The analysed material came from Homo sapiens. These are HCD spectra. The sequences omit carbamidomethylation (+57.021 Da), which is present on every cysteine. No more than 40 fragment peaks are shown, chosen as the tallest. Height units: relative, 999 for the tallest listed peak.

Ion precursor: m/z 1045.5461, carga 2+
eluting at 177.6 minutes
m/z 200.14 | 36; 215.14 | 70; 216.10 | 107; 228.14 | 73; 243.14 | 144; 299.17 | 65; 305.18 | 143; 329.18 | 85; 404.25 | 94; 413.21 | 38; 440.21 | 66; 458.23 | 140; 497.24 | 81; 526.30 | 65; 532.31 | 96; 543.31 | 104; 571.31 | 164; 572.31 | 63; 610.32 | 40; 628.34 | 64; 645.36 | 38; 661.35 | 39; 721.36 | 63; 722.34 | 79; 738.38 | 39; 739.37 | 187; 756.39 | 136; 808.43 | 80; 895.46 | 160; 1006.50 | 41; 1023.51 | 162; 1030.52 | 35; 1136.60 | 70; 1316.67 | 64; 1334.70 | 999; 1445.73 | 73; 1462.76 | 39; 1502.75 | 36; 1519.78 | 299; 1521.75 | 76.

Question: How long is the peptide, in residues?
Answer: 19 residues in total.

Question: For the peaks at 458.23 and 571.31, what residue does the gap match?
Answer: They sit 113.08 apart, and that matches leucine or isoleucine (L/I) (residue mass 113.08).

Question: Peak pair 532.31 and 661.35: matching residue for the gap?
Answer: Subtraction gives 129.04, which matches the residue mass of glutamate (E) (129.04).

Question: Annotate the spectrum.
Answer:
  305.18 y3 +GTK
  404.25 y4 +V
  532.31 y5 +Q
  661.35 y6 +E
  808.43 y7 +F
  895.46 y8 +S
  1023.51 y9 +Q
  1136.60 y10 +I
  1334.70 y12 +PT
  1462.76 y13 +Q
  1519.78 y14 +G
  243.14 b2 +LE
  458.23 b4 +TN
  571.31 b5 +L
  628.34 b6 +G
  756.39 b7 +Q
  1006.50 y9-NH3
  1316.67 y12-H2O
  1445.73 y13-NH3
  1502.75 y14-NH3
  440.21 b4-H2O
  610.32 b6-H2O
  738.38 b7-H2O
  739.37 b7-NH3
  215.14 a2
  543.31 a5
  200.14 NL-CO internal
  216.10 TN internal
  228.14 NL internal
  299.17 LGQ internal
  329.18 TNL internal

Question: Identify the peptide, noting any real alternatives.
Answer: LETNLGQPTIQSFEQVGTK (secure, 99%)

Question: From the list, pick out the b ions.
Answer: b2, b4, b5, b6 and b7.

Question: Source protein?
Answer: Tissue factor (F3, P13726), residues 136 to 154.

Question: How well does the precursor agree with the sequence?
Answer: That is an error of +4.1 ppm, since the calculated m/z is 1045.5419.

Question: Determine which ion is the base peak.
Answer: The m/z 1334.70 peak is y12, meaning the last 12 residues (PTIQSFEQVGTK), charge 1+.